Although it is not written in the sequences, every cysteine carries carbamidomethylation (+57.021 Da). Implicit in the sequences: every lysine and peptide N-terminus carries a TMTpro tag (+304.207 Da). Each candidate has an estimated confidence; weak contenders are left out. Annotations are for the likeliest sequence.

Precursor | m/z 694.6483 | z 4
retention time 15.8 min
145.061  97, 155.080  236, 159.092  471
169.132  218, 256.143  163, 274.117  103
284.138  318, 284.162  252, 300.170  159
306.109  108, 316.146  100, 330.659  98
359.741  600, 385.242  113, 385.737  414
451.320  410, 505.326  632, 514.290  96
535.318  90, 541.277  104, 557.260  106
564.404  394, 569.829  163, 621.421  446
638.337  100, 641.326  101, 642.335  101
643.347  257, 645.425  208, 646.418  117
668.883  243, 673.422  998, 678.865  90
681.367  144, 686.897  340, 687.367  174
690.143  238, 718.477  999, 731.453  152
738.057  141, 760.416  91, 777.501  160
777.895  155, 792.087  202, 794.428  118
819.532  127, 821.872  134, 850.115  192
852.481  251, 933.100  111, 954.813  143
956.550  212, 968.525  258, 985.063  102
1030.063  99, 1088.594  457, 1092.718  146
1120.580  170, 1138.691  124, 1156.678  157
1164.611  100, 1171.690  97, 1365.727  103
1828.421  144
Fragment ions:
m/z 155.080: int. PG
m/z 159.092: immonium W
m/z 256.143: int. PW-28
m/z 274.117: int. SW
m/z 284.138: int. PW
m/z 284.162: int. PVS
m/z 300.170: int. WL
m/z 306.109: int. SM(ox)A
m/z 359.741: y4^2+
m/z 451.320: y1
m/z 505.326: b2
m/z 564.404: y2
m/z 621.421: y3
m/z 645.425: a4
m/z 673.422: b4
m/z 690.143: parent-18^4+
m/z 718.477: y4
m/z 819.532: y5
m/z 956.550: b6
m/z 1156.678: b8
Best hit: SLPAPWLSM(ox)APVSWITPGLK
Probability: 90%
Other contenders: n/a
Molecular formula: C119[13C]14H209N25[15N]4O32S
Backbone bonds with an ion: 9 of 19
Protein match: Alpha-1B-glycoprotein (A1BG, P04217)
Residues: 115-134
Observed mass: 2774.564 Da
Residues the ladder does not order: S1-L2, P3-A4, P5-W6, L7-S8, M9-I15

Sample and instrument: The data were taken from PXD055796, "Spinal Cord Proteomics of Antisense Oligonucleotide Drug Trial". The biological material was derived from Homo sapiens. Urea lysis, LysC/trypsin digestion, HLB desalting, TMT labelling with a pooled internal standard per batch, high-pH reversed-phase offline fractionation, nano C18 180-min gradient, data-dependent HCD MS/MS on Orbitrap Astral. Sample conditions: run type: fraction series; material: spinal cord tissue; extract: high-pH reversed-phase peptide fraction; fraction: 57. The proteins had been digested by trypsin. Setup: Orbitrap Astral, HCD.